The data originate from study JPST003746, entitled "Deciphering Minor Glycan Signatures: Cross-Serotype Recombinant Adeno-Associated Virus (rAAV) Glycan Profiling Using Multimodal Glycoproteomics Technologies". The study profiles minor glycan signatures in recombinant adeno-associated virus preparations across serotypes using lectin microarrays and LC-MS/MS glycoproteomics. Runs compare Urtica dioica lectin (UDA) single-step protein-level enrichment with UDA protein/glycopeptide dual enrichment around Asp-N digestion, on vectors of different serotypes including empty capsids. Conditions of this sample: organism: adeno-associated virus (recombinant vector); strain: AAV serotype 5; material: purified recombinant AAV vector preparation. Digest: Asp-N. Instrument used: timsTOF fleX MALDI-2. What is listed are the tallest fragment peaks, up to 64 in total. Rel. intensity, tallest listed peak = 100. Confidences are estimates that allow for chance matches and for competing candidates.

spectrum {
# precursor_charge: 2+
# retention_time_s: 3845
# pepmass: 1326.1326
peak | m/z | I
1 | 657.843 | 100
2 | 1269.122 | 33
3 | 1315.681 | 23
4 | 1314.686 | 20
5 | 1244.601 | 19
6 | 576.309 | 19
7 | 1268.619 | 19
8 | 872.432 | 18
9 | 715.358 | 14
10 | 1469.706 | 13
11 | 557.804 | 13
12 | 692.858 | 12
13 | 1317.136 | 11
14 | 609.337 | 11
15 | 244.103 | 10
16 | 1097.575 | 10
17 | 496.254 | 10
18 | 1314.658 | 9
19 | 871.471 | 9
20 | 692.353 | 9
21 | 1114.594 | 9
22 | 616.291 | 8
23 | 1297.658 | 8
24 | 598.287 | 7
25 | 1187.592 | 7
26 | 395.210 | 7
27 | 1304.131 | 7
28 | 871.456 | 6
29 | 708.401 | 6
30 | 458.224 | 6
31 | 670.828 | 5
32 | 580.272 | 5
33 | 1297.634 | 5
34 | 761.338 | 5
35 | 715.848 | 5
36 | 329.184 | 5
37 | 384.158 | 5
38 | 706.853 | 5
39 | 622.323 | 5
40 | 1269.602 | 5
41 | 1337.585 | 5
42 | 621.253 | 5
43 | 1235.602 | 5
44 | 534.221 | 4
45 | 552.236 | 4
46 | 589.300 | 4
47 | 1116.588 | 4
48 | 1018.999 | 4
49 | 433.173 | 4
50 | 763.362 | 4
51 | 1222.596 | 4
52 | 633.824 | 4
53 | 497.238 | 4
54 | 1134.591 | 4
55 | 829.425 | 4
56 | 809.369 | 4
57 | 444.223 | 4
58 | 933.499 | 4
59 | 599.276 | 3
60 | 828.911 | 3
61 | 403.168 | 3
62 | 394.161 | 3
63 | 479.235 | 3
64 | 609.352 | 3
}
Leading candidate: DGALTGTYESAVGN(deam)AESRYVLTGRY (confidence 99%)
Modifications: deamidation on N14
Molecular formula: C114H175N31O42
Theoretical neutral mass: 2650.2511 Da
Share of listed intensity explained: 46%
Backbone bonds with an ion: 14 of 24
Precursor neutral mass: 2650.251 Da
Residues whose order the peaks leave open: G2-T5, G6-T7, Y8-E9, A11-G13, A15-E16, S17-R18, G23-R24
Fragment ions: 395.210 y3+, 496.254 y4+, 609.337 y5+, 708.401 y6+, 871.471 y7+, 1114.594 y9+, 1314.686 y11+, 715.358 y12++, 828.911 y15++, 872.432 y16++, 1268.619 y24++, 458.224 b5+, 616.291 b7+, 1337.585 b14+, 1235.602 b24++, 1097.575 y9-NH3+, 1297.658 y11-NH3+, 706.853 y12-NH3++, 1469.706 y13-NH3+, 497.238 b6-H2O+, 598.287 b7-H2O+, 761.338 b8-H2O+, 1317.136 p-H2O++, 394.161 internal-TYE, 444.223 internal-AESR, 1269.122 y24++ iso1, 1315.681 y11+ iso1